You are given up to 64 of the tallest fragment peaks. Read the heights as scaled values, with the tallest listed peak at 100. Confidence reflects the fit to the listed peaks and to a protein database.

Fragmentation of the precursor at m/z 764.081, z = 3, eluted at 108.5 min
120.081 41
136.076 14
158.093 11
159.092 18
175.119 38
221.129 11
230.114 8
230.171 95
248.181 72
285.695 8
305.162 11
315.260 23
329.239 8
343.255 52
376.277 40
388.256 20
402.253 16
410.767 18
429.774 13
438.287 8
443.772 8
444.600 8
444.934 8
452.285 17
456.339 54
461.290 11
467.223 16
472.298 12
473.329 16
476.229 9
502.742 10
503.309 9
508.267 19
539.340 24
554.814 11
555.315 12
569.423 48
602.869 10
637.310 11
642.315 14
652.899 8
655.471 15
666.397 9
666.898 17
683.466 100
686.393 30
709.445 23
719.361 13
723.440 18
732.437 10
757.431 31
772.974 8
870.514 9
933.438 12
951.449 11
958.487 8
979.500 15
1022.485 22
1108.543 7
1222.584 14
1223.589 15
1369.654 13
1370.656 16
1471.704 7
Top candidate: [+229.1629]-ILLNHTFNETQIEWFR (99%)
Modified residues: a TMT 6/10/11-plex tag on the N-terminus
Chemical formula: C104[13C]4H161N26[15N]O28
Bond coverage: 12 of 15
Protein match: Aconitate hydratase, mitochondrial (Aco2, Q99KI0)
Location: 752-767
Precursor neutral mass: 2289.221 Da
Explained peaks:
mz,ion
175.119,y1
508.267,y3
637.310,y4
979.500,y7
1108.543,y8
1222.584,y9
1369.654,y10
343.255,b1
456.339,b2
569.423,b3
683.466,b4
410.767,b5++
461.290,b6++
158.093,y1-NH3
305.162,y2-NH3
402.253,b5-NH3++
452.285,b6-H2O++
315.260,a1
655.471,a4
230.114,int TQ
120.081,imm(F)
159.092,imm(W)
230.171,whole tag
1223.589,y9 isotope
1370.656,y10 isotope

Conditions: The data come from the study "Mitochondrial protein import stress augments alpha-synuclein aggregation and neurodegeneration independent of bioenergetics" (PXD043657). The biological material was derived from Mus musculus. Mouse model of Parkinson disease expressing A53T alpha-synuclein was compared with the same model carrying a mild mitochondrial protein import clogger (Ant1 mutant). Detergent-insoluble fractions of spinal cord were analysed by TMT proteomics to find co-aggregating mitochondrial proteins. Experimental condition: material: spinal cord, Triton X-100 insoluble fraction; extract: 0.5% Triton X-100 insoluble fraction. Protease used: trypsin. Measured on Orbitrap Fusion Lumos.